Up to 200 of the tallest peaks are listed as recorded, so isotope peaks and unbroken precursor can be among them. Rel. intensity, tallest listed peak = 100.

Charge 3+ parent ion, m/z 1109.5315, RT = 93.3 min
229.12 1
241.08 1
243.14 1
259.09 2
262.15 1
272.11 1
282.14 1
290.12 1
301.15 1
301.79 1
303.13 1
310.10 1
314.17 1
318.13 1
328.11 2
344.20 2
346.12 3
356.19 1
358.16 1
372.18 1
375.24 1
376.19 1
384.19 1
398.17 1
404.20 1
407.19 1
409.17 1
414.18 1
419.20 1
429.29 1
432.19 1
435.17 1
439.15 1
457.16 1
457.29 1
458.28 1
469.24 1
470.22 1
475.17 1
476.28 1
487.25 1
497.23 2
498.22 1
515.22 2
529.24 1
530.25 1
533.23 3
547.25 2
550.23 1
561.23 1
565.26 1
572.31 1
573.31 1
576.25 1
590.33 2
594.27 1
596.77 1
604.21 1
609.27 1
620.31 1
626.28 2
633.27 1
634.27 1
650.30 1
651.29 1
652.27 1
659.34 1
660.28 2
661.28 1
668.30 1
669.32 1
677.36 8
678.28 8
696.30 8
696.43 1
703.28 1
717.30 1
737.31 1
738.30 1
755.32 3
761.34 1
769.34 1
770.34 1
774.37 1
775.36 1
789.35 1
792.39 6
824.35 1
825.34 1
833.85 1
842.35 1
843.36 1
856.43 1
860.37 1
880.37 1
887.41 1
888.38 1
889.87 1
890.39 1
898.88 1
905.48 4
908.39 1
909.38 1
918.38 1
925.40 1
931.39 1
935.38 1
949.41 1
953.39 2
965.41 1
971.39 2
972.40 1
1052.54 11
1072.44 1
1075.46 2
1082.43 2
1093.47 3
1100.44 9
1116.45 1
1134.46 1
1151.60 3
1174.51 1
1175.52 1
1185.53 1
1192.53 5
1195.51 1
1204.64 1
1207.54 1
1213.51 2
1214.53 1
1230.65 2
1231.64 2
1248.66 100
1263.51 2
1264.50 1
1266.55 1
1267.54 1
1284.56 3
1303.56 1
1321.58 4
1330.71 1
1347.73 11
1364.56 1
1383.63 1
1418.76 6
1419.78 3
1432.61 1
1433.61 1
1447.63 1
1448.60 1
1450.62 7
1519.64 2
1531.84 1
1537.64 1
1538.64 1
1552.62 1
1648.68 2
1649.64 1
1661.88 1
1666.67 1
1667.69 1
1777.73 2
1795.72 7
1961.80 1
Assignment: SGVGMTYPDGQVEESEEIAVPVFLDSGGTLSR - 99%
Modified residues: none | Elemental formula: C143H224N36O53S | Mass error: +2.0 ppm | Intensity explained: 79% | Bond coverage: 25 of 31 | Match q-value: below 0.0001 | Order not shown by the fragments: S1-G4, P8-D9, S31-R32
Peak identities:
int VE: 229.12
int EE-H2O: 241.08
int EI: 243.14
int EE: 259.09
y2+: 262.15
int GMT-H2O: 272.11
int GMT: 290.12
b4+: 301.15
int EIA: 314.17
int EES-H2O: 328.11
int PVF: 344.20
int EES: 346.12
int VEE: 358.16
int EEI: 372.18
y3+: 375.24
int PDGQ: 398.17
a5+: 404.20
b5-H2O+: 414.18
b5+: 432.19
y4-H2O+: 458.28
int EESE: 475.17
y4+: 476.28
b6-H2O+: 515.22
b6+: 533.23
y6-H2O+: 572.31
y6-H2O+ 13C: 573.31
y6+: 590.33
int PDGQVE: 626.28
y7-H2O+: 659.34
a7+: 668.30
y7+: 677.36
b7-H2O+: 678.28
b7+: 696.30
y8-H2O+: 774.37
b8-H2O+: 775.36
y8+: 792.39
b9-H2O+: 890.39
y9+: 905.48
b9+: 908.39
b10+: 965.41
y10+: 1052.54
b11-H2O+: 1075.46
b11+: 1093.47
y11+: 1151.60
b12-H2O+: 1174.51
b12-H2O+ 13C: 1175.52
b12+: 1192.53
y12-H2O+: 1230.65
y12+: 1248.66
b13-H2O+: 1303.56
b13+: 1321.58
y13-NH3+: 1330.71
y13+: 1347.73
y14+: 1418.76
y14+ 13C: 1419.78
b14-H2O+: 1432.61
b14-H2O+ 13C: 1433.61
b14+: 1450.62
b15-H2O+: 1519.64
y15+: 1531.84
b15+: 1537.64
b15+ 13C: 1538.64
b16-H2O+: 1648.68
b16-NH3+: 1649.64
b16+: 1666.67
b17-H2O+: 1777.73
b17+: 1795.72

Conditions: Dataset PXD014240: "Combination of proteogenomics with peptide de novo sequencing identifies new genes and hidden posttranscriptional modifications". Organism: Sordaria macrospora. Proteins were cut into peptides with trypsin.